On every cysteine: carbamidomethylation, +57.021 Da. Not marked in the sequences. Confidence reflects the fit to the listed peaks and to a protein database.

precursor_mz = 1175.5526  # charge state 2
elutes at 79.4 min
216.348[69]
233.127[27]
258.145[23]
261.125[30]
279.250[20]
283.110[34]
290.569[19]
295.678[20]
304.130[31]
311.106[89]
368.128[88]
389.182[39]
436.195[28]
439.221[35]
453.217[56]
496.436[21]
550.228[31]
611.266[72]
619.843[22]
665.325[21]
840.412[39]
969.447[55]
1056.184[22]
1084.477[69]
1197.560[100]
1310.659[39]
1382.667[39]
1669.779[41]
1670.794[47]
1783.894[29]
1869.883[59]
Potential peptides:
1) M[+15.9949]YGISLCQAILDETKGDYEK [0.99]
Modifications: oxidation on M1; Molecular formula: C101H160N24O36S2; Theoretical neutral mass: 2349.0869 Da; Bond coverage: 11 of 19; Source protein: Annexin A1 (ANXA1, P04083); Location: 318-337; Measured neutral mass: 2349.091 Da; Order not fixed by the main ion series: M1-Y2, S5-L6, C7-A9, T14-K15, G16-D17, Y18-K20
Fragment ions:
258.15  y2-H2O
283.11  a2
304.13  b3-CH4SO
311.11  b2
368.13  b3
439.22  y3
550.23  b5-H2O
611.27  y5
840.41  y7
969.45  y8
1084.48  y9
1197.56  y10
1310.66  y11
1669.78  y14
1670.79  y14 isotope
1869.88  y16

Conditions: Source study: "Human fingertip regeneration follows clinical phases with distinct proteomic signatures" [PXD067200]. Sampled organism(s): Homo sapiens. Sample conditions: material: wound fluid; clinical group: fingertip amputation wound; treatment: silicone finger cap. The proteins were cleaved with trypsin. Instrument used: Q Exactive HF.